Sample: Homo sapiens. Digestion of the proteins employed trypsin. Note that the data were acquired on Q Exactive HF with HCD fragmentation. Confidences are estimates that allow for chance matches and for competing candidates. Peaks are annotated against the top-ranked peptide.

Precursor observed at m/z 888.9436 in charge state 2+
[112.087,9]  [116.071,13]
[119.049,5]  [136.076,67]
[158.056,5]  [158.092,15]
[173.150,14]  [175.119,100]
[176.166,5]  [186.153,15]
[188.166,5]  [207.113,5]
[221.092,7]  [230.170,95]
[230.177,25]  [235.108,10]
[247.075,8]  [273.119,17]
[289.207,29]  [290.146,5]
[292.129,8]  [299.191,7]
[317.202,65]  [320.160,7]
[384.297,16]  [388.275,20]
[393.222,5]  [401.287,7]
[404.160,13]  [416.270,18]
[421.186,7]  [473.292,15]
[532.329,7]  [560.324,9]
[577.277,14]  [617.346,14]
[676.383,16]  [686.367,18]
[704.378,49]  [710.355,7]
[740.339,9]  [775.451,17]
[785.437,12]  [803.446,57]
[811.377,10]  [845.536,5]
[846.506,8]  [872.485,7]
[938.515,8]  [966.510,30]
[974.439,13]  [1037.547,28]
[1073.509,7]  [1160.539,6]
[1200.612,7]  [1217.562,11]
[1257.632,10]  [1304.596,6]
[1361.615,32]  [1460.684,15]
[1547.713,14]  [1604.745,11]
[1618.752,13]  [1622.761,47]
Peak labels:
y1 +R	175.119
y2 +D	290.146
y3 +M	421.186
y5 +GV	577.277
y6 +Y	740.339
y7 +A	811.377
y8 +Y	974.439
y9 +V	1073.509
y10 +S	1160.539
y11 +G	1217.562
y12 +S	1304.596
y13 +G	1361.615
y14 +V	1460.684
b1 +[TMT6plex]-S	317.202
b2 +V	416.270
b3 +G	473.292
b4 +S	560.324
b5 +G	617.346
b6 +S	704.378
b7 +V	803.446
b8 +Y	966.510
b9 +A	1037.547
b10 +Y	1200.612
b11 +G	1257.632
y1-NH3	158.092
y2-NH3	273.119
y3-NH3	404.160
b6-H2O	686.367
b7-H2O	785.437
a1	289.207
a2	388.275
a4	532.329
a6	676.383
a7	775.451
a8	938.515
int. YA-CO	207.113
int. YG	221.092
int. YA	235.108
int. MD	247.075
int. AYG	292.129
int. YGV	320.160
immonium R-NH3	112.087
immonium Y	136.076
intact tag	230.170
Top hit: [TMT6plex]-SVGSGSVYAYGVMDR
How sure: confident
Alternative assignments: none
Mods: a TMT 6/10/11-plex tag on the N-terminus; Molecular formula: C74[13C]4H122N19[15N]O25S; Matched intensity: 80%; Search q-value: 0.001; Organism: Homo sapiens; Observed mass: 1775.873 Da